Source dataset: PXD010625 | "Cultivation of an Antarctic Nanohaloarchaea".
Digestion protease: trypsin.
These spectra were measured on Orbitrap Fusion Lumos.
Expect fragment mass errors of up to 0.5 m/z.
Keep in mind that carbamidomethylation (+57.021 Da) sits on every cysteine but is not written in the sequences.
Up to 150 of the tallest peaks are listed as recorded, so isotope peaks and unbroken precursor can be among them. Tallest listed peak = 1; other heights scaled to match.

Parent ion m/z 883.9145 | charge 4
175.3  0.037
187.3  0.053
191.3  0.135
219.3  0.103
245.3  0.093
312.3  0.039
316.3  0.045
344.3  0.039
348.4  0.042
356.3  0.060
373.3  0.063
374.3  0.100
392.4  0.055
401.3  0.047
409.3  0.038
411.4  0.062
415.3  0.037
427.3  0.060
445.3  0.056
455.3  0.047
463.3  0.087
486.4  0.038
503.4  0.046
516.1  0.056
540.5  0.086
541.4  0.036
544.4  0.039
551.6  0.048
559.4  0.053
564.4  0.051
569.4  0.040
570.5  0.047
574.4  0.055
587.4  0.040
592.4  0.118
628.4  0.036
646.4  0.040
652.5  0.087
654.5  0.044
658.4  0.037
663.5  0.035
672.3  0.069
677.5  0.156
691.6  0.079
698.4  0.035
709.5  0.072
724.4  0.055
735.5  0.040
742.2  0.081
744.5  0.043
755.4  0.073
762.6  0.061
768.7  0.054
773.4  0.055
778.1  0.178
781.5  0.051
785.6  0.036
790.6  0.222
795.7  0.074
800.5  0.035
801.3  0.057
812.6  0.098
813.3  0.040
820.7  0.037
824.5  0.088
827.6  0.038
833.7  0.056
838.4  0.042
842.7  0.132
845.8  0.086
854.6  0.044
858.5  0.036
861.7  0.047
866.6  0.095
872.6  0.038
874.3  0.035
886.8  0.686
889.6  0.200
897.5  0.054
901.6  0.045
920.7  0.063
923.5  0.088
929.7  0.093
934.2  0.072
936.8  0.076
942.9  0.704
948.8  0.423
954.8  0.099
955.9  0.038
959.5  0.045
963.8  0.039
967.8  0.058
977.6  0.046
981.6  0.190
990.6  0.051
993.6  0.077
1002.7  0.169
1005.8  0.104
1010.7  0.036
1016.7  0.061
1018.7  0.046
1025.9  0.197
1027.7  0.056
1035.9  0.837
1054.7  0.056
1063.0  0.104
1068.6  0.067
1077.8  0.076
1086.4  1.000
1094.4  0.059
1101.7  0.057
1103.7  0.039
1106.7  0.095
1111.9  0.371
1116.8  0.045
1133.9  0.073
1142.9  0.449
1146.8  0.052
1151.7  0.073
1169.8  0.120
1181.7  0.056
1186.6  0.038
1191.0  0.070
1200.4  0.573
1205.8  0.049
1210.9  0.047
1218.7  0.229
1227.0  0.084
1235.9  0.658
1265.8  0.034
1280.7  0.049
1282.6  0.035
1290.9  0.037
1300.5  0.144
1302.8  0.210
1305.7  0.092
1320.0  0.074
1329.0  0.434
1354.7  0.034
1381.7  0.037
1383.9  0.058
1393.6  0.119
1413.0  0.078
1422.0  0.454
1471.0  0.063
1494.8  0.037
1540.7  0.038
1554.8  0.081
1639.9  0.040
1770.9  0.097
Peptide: AFEDEVGEGEADLTWISEHDYHLVLHEVHR (prob. 99%)
Bond coverage: 26 of 29
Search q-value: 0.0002
Observed mass: 3531.629 Da
Stretches of unproven order: A1-F2, H19-D20, Y21-H22
Marked peaks: y1 (175.3); b2 (219.3); y2 (312.3); b3 (348.4); y3 (411.4); b4 (463.3); y4 (540.5); y4 13C (541.4); b5 (592.4); y5 (677.5); y12++ (778.1); y6 (790.6); y20+++ (824.5); y13++ (842.7); y7-NH3 (872.6); y7 (889.6); y15++ (942.9); y8 (1002.7); y16++ (1035.9); y27+++ (1063.0); y17++ (1086.4); y18++ (1142.9); y19++ (1200.4); y20-H2O++ (1227.0); y20++ (1235.9); y21++ (1300.5); y10 (1302.8); y22++ (1329.0); y23++ (1393.6); y24++ (1422.0); y12 (1554.8); y14 (1770.9)